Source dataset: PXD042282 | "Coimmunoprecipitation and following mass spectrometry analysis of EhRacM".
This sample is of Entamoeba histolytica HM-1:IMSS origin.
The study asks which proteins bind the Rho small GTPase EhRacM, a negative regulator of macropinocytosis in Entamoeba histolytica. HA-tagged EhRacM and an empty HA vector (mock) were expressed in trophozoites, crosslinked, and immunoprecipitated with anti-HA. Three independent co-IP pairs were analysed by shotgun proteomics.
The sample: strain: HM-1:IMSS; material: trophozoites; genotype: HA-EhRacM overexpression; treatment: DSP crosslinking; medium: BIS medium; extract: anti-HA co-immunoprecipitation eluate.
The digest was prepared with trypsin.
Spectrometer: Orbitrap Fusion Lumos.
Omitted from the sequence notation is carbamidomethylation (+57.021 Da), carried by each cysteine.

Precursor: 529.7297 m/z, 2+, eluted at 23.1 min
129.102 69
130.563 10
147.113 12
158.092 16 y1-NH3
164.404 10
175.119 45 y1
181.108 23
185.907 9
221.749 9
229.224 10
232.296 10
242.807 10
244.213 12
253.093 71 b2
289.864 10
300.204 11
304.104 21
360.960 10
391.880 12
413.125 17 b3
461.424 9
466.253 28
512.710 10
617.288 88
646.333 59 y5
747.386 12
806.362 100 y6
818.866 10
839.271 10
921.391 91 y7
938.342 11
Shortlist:
  HDCPLCTR (near certain)
PTMs: only the fixed ones
Molecular formula: C41H67N15O14S2
Theoretical neutral mass: 1057.4433 Da
Error: +1.4 ppm
Intensity explained: 48%
Protein match: E3 ubiquitin-protein ligase listerin (EHI_190430, C4M9T6)
Protein positions: 1392-1399
Organism: Entamoeba histolytica